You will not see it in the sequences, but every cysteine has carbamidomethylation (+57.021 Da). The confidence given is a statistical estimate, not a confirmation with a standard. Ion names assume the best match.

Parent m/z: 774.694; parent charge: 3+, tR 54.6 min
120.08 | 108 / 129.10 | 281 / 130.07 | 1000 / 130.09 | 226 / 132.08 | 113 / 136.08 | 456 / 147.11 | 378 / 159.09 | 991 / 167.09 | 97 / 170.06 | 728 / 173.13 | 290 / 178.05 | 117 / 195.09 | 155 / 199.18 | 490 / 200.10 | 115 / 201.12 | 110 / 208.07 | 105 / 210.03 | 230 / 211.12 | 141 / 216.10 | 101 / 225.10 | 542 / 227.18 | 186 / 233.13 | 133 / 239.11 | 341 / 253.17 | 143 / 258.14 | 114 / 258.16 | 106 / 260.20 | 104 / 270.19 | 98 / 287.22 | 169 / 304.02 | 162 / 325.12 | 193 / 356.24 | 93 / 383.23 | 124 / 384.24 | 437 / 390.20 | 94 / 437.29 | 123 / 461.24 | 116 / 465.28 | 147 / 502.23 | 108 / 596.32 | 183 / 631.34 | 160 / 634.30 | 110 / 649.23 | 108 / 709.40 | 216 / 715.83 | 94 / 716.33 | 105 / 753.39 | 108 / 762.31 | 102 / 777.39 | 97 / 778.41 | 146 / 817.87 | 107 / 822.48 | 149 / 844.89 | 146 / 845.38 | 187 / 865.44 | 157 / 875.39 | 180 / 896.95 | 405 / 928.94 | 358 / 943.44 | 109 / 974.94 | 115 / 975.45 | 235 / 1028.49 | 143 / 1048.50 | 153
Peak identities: y1 147.11 | y3 390.20 | y4 461.24 | y6 631.34 | y7 778.41 | y8 865.44 | b2 270.19 | b3 384.24 | b5 649.23 | b5²⁺ 325.12 | b6 762.31 | b7 875.39 | b8²⁺ 502.23 | y1-H2O 129.10 | y1-NH3 130.09 | y2-H2O 258.14 | y13-NH3²⁺ 715.83 | b2-NH3 253.17 | a3 356.24 | imm F 120.08 | imm Y 136.08 | y13-NH3²⁺ M+1 716.33
Ranked matches:
  LRNPDLIQAGYYSFGLANEK with an iron(III) ion in place of three protons (+52.911 Da) (unlocalised) [fairly high]
Source protein: NACHT, LRR and PYD domains-containing protein 2 (NLRP2, Q9NX02) | Location: 545-564 | Precursor neutral mass: 2321.060 Da

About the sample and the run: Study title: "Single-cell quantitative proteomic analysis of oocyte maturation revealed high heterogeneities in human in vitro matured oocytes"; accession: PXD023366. The specimen is from Homo sapiens. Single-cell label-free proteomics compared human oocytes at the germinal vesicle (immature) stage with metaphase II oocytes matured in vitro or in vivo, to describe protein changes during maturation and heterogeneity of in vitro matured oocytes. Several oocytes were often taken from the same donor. The sample: material: oocyte (single cell); time: metaphase II; treatment: in vitro maturation. The protein sample was treated with trypsin for digestion. Instrument = Q Exactive HF; fragmentation = HCD.